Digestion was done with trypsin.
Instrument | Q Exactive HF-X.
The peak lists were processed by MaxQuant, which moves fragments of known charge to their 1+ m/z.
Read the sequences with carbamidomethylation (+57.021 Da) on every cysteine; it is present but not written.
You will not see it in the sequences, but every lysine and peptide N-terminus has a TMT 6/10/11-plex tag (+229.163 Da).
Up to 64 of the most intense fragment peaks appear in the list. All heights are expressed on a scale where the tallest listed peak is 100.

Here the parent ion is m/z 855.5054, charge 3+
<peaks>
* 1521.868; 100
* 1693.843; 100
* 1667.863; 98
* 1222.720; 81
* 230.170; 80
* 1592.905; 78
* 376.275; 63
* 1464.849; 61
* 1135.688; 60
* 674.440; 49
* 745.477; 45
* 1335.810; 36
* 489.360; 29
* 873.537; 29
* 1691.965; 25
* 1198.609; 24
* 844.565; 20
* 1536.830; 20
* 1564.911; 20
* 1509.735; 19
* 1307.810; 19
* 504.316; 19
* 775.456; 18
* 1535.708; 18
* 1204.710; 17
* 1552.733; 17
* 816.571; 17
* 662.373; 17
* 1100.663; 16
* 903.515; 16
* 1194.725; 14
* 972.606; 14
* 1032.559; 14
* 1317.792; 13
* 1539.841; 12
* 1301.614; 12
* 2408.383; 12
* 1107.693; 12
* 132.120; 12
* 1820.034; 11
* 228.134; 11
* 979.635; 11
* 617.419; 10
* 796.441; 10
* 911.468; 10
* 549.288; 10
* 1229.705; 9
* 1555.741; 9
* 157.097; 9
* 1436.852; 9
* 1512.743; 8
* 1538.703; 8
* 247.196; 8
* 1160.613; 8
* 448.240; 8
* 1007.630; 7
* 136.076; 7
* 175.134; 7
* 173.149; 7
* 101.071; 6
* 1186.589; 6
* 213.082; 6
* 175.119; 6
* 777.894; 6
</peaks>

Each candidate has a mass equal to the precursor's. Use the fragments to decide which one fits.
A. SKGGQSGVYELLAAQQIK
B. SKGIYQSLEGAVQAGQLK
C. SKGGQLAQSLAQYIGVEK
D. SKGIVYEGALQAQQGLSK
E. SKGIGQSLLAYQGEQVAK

B, sequence SKGIYQSLEGAVQAGQLK.

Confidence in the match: almost certain
Marked peaks:
| m/z | ion |
|---|---|
| 101.071 | imm. Q |
| 136.076 | imm. Y |
| 228.134 | int(VQ) |
| 230.170 | intact tag |
| 376.275 | y1 |
| 489.360 | y2 |
| 504.316 | b5^2 |
| 617.419 | y3 |
| 674.440 | y4 |
| 745.477 | y5 |
| 816.571 | a4 |
| 844.565 | b4 |
| 873.537 | y6 |
| 972.606 | y7 |
| 979.635 | a5 |
| 1007.630 | b5 |
| 1100.663 | y9 |
| 1107.693 | a6 |
| 1135.688 | b6 |
| 1194.725 | a7 |
| 1204.710 | b7-H2O |
| 1222.720 | b7 |
| 1229.705 | y10 |
| 1307.810 | a8 |
| 1317.792 | b8-H2O |
| 1335.810 | b8 |
| 1436.852 | a9 |
| 1464.849 | b9 |
| 1521.868 | b10 |
| 1564.911 | a11 |
| 1592.905 | b11 |
| 1691.965 | b12 |
| 1820.034 | b13 |